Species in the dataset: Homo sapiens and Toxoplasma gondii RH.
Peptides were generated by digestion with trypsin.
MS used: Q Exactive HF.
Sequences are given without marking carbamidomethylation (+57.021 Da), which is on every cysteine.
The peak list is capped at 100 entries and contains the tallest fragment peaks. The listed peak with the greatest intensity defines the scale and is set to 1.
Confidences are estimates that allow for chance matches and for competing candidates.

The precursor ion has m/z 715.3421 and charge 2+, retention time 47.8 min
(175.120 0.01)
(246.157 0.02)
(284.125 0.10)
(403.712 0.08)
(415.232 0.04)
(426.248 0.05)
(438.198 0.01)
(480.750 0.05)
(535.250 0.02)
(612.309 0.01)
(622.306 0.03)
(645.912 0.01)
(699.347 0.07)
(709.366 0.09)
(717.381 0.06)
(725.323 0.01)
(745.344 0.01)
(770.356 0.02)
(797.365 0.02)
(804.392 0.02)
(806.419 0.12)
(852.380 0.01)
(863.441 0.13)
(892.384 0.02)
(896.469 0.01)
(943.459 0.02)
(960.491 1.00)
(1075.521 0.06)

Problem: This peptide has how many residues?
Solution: 15 residues in total.

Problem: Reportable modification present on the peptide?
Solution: Nope.

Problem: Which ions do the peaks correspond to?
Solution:
mz,ion
175.120,y1
426.248,y4
612.309,y6
709.366,y7
806.419,y8
403.712,y8^2
863.441,y9
960.491,y10
480.750,y10^2
1075.521,y11
622.306,y13^2
284.125,b3
943.459,y10-17
438.198,internal PADPG
535.250,internal PADPGP

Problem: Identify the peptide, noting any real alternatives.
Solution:
1. GEPADPGPPGEPGPR: 99%

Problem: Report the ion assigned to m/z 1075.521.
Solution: Ion: y11. m/z: 1075.521. Corresponds to the last 11 residues (DPGPPGEPGPR), charge 1+.

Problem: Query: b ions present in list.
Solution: b3.

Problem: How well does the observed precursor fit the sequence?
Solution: Theoretical m/z 715.3390; mass error +4.4 ppm.

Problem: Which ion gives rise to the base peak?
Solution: The peak at m/z 960.491 is y10: the last 10 residues (PGPPGEPGPR), charge 1+.